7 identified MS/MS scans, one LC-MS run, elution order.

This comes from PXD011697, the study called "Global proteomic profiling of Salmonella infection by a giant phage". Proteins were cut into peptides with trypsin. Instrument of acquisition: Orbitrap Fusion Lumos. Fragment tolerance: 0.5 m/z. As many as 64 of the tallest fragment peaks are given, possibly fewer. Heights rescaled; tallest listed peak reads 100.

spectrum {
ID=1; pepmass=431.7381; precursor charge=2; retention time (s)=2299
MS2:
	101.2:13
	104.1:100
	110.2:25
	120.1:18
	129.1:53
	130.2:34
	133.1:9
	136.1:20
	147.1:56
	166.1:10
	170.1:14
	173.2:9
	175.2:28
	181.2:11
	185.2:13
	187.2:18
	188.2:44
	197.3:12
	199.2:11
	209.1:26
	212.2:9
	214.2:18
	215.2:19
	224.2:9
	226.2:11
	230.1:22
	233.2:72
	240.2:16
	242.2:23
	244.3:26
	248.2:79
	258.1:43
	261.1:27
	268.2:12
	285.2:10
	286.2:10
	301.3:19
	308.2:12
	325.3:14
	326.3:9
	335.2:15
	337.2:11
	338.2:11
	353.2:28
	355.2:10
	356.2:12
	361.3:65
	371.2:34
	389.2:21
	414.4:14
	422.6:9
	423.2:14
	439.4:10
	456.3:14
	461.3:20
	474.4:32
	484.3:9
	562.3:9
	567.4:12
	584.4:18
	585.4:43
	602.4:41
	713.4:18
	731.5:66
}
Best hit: MEQILTK
Estimated confidence: very high
Theoretical neutral mass: 861.4630 Da
Peak annotations:
129.1,y1-H2O
147.1,y1
230.1,y2-H2O
233.2,a2
248.2,y2
261.1,b2
361.3,y3
371.2,b3-H2O
389.2,b3
474.4,y4
484.3,b4-H2O
584.4,y5-H2O
602.4,y5
713.4,y6-H2O
731.5,y6

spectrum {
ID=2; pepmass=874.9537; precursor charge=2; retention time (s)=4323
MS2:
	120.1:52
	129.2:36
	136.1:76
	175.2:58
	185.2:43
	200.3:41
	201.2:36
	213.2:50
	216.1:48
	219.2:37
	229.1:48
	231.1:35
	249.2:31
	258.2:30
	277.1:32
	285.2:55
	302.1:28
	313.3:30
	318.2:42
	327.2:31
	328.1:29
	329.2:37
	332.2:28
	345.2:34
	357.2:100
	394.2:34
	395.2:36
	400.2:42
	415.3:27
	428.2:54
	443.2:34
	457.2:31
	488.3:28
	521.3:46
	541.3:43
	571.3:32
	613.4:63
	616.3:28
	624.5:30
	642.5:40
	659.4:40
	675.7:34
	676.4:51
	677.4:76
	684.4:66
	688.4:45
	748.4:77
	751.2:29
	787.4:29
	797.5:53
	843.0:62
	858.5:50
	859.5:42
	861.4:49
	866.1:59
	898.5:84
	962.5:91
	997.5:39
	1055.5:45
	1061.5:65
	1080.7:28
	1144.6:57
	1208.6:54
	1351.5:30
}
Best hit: VEQALM[Oxidation]VTIAGVAAGM[Oxidation]R
Estimated confidence: very high
Theoretical neutral mass: 1747.8961 Da
Peak annotations:
175.2,y1
229.1,b2
329.2,a3
357.2,b3
428.2,b4
521.3,y5
541.3,b5
659.4,y7-H2O
677.4,y7
688.4,b6
748.4,y8
787.4,b7
861.4,y9
866.1,parent-H2O++
962.5,y10
1061.5,y11
1208.6,y12

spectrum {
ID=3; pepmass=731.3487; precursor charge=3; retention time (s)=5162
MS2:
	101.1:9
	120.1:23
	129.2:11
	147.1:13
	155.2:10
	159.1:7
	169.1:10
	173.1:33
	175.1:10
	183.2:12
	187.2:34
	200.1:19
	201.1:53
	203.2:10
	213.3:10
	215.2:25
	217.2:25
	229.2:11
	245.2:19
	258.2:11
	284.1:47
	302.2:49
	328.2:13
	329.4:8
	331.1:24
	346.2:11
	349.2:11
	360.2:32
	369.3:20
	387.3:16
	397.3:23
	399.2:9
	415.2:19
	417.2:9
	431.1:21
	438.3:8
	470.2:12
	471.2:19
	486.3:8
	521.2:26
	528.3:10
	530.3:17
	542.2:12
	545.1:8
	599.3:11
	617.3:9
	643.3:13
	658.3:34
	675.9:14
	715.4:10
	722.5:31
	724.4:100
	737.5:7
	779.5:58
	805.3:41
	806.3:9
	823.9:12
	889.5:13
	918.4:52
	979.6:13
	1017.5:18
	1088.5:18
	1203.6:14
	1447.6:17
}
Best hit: AETLMAQPFDAVIFHGDSDK
Estimated confidence: very high
Theoretical neutral mass: 2191.0256 Da
Peak annotations:
120.1,imm F
147.1,y1
173.1,a2
175.1,y3++
201.1,b2
284.1,b3-H2O
302.2,b3
331.1,y3-H2O
349.2,y3
387.3,a4
397.3,b4-H2O
415.2,b4
486.3,b9-H2O++
521.2,y5
528.3,b5-H2O
545.1,y10++
599.3,b6-H2O
617.3,b6
658.3,y6
675.9,y12++
715.4,y13-H2O++
724.4,y13++
779.5,y14-H2O++
805.3,y7
806.3,y7 iso1
823.9,y15++
889.5,y16++
918.4,y8
1017.5,y9
1088.5,y10
1203.6,y11
1447.6,y13

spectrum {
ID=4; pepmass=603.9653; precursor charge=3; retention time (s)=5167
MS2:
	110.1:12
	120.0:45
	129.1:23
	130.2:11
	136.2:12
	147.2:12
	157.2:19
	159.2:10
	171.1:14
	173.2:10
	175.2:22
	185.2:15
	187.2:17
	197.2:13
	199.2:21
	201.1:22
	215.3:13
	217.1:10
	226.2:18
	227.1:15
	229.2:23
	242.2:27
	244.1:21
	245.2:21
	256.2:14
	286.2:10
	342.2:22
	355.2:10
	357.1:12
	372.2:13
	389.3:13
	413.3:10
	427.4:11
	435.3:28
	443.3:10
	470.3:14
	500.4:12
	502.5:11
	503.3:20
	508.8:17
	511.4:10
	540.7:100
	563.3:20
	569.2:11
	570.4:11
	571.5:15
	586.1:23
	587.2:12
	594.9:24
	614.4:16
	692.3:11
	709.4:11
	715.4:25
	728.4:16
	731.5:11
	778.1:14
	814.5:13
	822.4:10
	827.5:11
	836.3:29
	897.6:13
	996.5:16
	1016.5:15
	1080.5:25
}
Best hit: GALLDLFPM[Oxidation]GSEQPYR
Estimated confidence: very high
Theoretical neutral mass: 1808.8767 Da
Peak annotations:
120.0,imm F
129.1,b2
136.2,imm Y
157.2,y1-H2O
175.2,y1
242.2,b3
355.2,b4
435.3,y3
470.3,b5
540.7,y9++
563.3,y4
614.4,y10++
692.3,y5
827.5,b8
836.3,y7
1080.5,y9

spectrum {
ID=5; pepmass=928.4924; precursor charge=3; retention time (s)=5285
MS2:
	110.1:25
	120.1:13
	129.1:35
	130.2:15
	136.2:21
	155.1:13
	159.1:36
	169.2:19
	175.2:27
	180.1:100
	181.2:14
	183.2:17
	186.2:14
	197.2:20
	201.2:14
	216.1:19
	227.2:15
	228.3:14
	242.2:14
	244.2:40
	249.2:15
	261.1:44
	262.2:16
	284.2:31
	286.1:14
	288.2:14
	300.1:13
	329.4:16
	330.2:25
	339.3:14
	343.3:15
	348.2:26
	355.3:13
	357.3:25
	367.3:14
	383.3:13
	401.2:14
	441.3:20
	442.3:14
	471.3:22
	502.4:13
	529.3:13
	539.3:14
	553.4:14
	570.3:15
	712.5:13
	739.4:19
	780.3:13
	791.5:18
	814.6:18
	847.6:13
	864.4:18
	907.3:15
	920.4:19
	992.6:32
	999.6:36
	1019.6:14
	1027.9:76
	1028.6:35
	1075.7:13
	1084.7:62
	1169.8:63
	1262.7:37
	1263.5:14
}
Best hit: LM[Oxidation]SVGLIAQQLHWVDREPFTGTLR
Estimated confidence: high
Theoretical neutral mass: 2782.4589 Da
Peak annotations:
110.1,imm H
120.1,imm F
159.1,imm W
175.2,y1
261.1,b2
288.2,y2
330.2,b3-H2O
348.2,b3
529.3,y5-H2O or b10++
712.5,b7-H2O
791.5,y7
920.4,y8
1027.9,y17++
1169.8,b20++

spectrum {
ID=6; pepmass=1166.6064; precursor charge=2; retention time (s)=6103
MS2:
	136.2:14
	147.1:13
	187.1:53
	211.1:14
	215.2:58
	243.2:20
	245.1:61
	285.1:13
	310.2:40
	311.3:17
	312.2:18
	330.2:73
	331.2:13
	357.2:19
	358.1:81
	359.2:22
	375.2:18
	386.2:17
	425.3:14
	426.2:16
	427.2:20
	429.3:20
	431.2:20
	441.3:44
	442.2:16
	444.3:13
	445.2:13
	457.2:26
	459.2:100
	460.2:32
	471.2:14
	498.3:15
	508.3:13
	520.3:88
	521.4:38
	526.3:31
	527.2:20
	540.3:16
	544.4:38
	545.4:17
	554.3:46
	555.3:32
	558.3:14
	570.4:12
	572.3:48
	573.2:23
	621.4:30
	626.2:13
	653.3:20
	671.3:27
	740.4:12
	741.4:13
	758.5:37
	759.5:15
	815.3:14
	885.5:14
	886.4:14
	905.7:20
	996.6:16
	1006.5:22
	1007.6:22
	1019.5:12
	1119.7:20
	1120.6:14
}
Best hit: TLDELVQEADVLTFHTPLYK
Estimated confidence: very high
Theoretical neutral mass: 2331.1998 Da
Peak annotations:
136.2,imm Y
147.1,y1
187.1,a2
215.2,b2
310.2,y2
312.2,b3-H2O
330.2,b3
431.2,a4
441.3,b4-H2O
442.2,b4-H2O iso1
459.2,b4
460.2,b4 iso1
520.3,y4
521.4,y4 iso1
544.4,a5
554.3,b5-H2O
572.3,b5
573.2,b5 iso1
621.4,y5
653.3,b6-H2O
671.3,b6
740.4,y6-H2O
758.5,y6
759.5,y6 iso1
1006.5,y8
1119.7,y9
1120.6,y9 iso1

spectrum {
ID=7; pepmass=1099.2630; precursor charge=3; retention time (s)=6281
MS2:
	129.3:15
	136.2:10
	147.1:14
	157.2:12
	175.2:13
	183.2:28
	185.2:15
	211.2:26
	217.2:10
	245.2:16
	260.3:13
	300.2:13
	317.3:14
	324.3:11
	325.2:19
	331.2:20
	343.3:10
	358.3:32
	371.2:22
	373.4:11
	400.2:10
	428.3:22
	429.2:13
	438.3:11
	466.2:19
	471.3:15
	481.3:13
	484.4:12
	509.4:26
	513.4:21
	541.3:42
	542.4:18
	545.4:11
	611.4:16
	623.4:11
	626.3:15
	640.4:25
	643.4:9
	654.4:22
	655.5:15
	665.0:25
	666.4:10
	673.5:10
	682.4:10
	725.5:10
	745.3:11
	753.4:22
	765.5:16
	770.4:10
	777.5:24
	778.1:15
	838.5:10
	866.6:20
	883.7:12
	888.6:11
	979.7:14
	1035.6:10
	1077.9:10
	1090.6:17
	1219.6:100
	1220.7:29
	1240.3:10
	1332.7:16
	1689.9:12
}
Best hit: IPLC[Carbamidomethyl]GLVSGYNATALPDGPDRLPLLM[Oxidation]ATLLK
Estimated confidence: high
Theoretical neutral mass: 3294.7720 Da
Peak annotations:
136.2,imm Y
147.1,y1
183.2,a2
211.2,b2
260.3,y2
324.3,b3
373.4,y3
466.2,b4-H2O
484.4,b4
541.3,b5
542.4,b5 iso1
545.4,y5
626.3,a6
654.4,b6
753.4,b7
777.5,y14++
883.7,y16++
1219.6,y23-H2O++